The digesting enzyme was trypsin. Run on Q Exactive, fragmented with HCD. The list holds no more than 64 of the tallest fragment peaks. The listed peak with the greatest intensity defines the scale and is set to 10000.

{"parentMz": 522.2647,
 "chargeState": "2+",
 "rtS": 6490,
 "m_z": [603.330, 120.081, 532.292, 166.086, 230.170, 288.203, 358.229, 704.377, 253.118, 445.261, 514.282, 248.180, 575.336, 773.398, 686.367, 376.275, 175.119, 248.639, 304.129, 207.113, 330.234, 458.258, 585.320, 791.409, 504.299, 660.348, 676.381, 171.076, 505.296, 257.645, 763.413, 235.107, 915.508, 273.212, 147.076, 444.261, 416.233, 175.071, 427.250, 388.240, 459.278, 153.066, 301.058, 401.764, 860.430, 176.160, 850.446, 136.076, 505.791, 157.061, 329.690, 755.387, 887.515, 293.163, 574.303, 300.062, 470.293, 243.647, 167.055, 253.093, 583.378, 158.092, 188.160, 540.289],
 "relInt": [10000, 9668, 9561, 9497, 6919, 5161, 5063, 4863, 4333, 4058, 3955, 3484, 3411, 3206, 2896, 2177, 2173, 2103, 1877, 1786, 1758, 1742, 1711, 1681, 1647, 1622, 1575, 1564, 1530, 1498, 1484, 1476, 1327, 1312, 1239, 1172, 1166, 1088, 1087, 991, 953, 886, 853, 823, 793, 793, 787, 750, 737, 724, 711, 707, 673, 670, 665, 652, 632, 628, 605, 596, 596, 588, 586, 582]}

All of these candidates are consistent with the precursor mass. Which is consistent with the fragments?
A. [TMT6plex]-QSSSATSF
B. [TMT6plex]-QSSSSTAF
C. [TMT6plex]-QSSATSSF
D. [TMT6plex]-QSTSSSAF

[TMT6plex]-QSSATSSF (C).

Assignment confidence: 99%
Peak assignments: 120.08: imm. F; 147.08: SS-CO internal; 157.06: SS-H2O internal; 166.09: y1; 175.07: SS internal; 230.17: whole tag; 235.11: y2-H2O; 253.12: y2; 330.23: a1; 358.23: b1; 427.25: b2-H2O; 445.26: b2; 504.30: a3; 514.28: b3-H2O; 532.29: b3; 575.34: a4; 585.32: b4-H2O; 603.33: b4; 676.38: a5; 686.37: b5-H2O; 704.38: b5; 763.41: a6; 773.40: b6-H2O; 791.41: b6; 860.43: b7-H2O